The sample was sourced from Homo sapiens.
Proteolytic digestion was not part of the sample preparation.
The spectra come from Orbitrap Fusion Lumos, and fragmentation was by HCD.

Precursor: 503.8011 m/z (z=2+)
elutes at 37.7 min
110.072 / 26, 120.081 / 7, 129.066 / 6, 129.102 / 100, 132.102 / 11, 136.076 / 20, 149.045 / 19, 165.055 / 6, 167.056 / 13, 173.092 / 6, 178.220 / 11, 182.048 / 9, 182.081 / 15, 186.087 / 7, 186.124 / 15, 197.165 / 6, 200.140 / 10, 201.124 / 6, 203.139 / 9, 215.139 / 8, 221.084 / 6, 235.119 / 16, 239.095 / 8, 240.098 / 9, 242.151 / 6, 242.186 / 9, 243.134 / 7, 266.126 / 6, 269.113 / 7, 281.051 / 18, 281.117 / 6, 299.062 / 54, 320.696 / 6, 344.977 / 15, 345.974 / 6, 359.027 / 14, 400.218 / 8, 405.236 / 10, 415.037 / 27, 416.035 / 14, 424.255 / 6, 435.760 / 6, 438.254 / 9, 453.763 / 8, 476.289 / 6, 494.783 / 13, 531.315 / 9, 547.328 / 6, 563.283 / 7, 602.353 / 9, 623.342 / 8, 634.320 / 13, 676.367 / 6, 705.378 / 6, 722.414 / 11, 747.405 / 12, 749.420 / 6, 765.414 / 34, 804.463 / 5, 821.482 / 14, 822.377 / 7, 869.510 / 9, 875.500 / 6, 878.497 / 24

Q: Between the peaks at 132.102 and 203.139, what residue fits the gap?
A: A gap of 71.037 fits alanine (A), residue mass 71.037.

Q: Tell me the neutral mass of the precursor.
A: (m/z − 1.00728) × 2 = 1005.588 Da.

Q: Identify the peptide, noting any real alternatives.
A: KLYAKAEAL (prob. 99%)

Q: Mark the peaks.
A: {"132.102": "y1", "203.139": "y2", "531.315": "y5", "602.353": "y6", "765.414": "y7", "878.497": "y8", "242.186": "b2", "476.289": "b4", "804.463": "b7", "875.500": "b8", "438.254": "b8^2", "747.405": "y7-H2O", "400.218": "internal AKAE", "136.076": "imm. Y"}

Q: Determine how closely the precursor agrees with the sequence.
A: The calculated m/z equals 503.8002; accordingly, the error equals +1.8 ppm.

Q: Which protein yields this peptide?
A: BRO1 domain-containing protein BROX (BROX, Q5VW32), residues 279 to 287.